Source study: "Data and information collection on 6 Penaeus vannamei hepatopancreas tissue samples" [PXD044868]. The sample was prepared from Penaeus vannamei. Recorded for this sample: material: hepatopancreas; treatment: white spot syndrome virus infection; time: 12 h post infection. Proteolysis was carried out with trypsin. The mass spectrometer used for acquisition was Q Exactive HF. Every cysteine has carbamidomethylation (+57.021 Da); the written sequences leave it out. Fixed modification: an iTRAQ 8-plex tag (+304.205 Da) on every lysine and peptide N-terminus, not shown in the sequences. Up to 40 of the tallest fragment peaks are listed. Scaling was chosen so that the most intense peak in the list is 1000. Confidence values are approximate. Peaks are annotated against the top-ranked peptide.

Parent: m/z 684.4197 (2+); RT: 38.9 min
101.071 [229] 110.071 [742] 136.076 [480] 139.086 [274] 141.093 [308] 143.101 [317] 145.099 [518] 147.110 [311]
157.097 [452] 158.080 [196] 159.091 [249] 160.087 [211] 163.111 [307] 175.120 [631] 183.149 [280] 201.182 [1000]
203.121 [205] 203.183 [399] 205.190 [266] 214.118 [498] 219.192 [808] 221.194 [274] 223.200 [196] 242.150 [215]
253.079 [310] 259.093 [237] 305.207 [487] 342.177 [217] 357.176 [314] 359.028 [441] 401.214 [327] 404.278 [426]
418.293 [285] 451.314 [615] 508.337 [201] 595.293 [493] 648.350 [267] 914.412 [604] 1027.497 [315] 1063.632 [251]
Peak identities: 451.31 y1+, 508.34 y2+, 404.28 b1+, 648.35 b3+
First choice: VEDVLGK (confidence 90%)
PTMs: only the fixed ones
Formula: C47[13C]14H106N14[15N]2O18
Monoisotopic mass: 1366.8281 Da
Precursor error: -2.4 ppm
Bond coverage: 4 of 6
Residues the ladder does not order: E2-D3, V4-L5